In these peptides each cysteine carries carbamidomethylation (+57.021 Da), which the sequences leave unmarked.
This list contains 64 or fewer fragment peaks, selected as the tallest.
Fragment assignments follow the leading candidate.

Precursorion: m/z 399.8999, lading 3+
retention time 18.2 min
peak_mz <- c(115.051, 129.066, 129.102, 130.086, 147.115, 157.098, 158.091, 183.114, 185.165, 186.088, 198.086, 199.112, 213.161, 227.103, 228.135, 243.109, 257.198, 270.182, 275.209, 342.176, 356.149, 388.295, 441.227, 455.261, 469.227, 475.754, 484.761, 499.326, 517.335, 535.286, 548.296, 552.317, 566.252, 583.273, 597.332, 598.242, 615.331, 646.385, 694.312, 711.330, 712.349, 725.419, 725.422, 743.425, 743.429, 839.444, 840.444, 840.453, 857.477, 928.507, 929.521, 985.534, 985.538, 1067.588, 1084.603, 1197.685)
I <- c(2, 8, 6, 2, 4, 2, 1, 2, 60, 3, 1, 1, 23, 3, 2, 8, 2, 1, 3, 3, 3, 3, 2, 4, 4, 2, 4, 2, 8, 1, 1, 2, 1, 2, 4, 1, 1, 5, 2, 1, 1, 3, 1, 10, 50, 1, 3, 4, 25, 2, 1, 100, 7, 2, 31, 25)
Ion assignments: {"147.115": "y1", "275.209": "y2", "388.295": "y3", "517.335": "y4", "646.385": "y5", "743.429": "y6", "857.477": "y7", "928.507": "y8", "985.534": "y9", "1084.603": "y10", "213.161": "b2", "270.182": "b3", "455.261": "b5", "552.317": "b6", "129.102": "y1-H2O", "130.086": "y1-NH3", "257.198": "y2-H2O", "499.326": "y4-H2O", "725.419": "y6-H2O", "840.444": "y7-NH3", "484.761": "y9-NH3²⁺", "1067.588": "y10-NH3", "535.286": "b6-NH3", "185.165": "a2", "1197.685": "precursor", "129.066": "internal-GA", "157.098": "internal-VG", "186.088": "internal-AN", "227.103": "internal-PE", "228.135": "internal-VGA", "243.109": "internal-GAN", "356.149": "internal-PEE"}
Peptide call: LVGANPEEIKK (prob. 99%)
Molecular formula: C53H92N14O17
Theoretical neutral mass: 1196.6765 Da
Mass error: +1.2 ppm
Intensity explained: 88%
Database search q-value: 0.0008
Protein match: Thioredoxin-like protein CXXS1 (LOC101512012, A0A1S2X9J9)
Position in protein: 100-110
Taxon: Cicer arietinum
Stretches of unproven order: none

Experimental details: Sample organism: Cicer arietinum. Proteins were proteolysed with trypsin. For these measurements the instrument was TripleTOF 6600.